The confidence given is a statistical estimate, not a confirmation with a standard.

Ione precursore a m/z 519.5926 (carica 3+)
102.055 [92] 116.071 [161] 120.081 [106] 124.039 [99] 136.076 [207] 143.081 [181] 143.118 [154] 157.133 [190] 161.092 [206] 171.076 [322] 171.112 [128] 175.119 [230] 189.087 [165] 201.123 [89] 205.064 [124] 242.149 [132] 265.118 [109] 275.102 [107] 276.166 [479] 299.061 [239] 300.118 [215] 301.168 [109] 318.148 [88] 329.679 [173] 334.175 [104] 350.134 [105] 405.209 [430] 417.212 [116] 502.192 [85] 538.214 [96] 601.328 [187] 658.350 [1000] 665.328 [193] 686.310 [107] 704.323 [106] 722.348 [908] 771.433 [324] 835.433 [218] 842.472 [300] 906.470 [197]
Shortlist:
#1 STEYGIALGM(+15.99)IETR (almost certain, 99%)
Chemical formula: C66H109N17O24S
Calculated monoisotopic mass: 1555.7552 Da
Precursor error: +0.5 ppm
Intensity explained: 65%
Bonds covered: 7 of 13
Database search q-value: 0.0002
Measured neutral mass: 1555.756 Da
Assigned peaks: y1 +R (175.119), y2 +T (276.166), y3 +E (405.209), y5 +M(+15.99)I (665.328), y8 +ALG (906.470), b2 +ST (189.087), b5 +EYG (538.214), y5-CH4SO (601.328), y6-CH4SO (658.350), y7-CH4SO (771.433), y8-CH4SO (842.472), b2-H2O (171.076), b3-H2O (300.118), b7-H2O (704.323), a2 (161.092), int. GI-CO (143.118), int. GI (171.112), int. GM(+15.99) (205.064), int. GIA (242.149), int. LGM(+15.99) (318.148), int. YGI (334.175), int. EYG (350.134), immonium E (102.055), immonium Y (136.076)

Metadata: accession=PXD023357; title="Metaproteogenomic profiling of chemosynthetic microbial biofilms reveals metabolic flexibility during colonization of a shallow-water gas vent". Proteins extracted in Laemmli buffer with DTT, sonication, 95 °C, then urea; SDS-PAGE in-gel tryptic digest; label-free nanoLC-MS/MS on C18 with Q Exactive HF, data-dependent top-20 HCD; X!Tandem search against metagenomes. The sample: organism: microbial mat metagenome (Epsilon- and Gammaproteobacteria); material: filamentous microbial biofilm; setting: shallow-water marine gas vent, about 3 m depth; extract: total protein, Laemmli buffer and urea, in-gel trypsin digest; method: label-free nanoLC-MS/MS, C18, Q Exactive HF, data-dependent acquisition. The protease here was trypsin.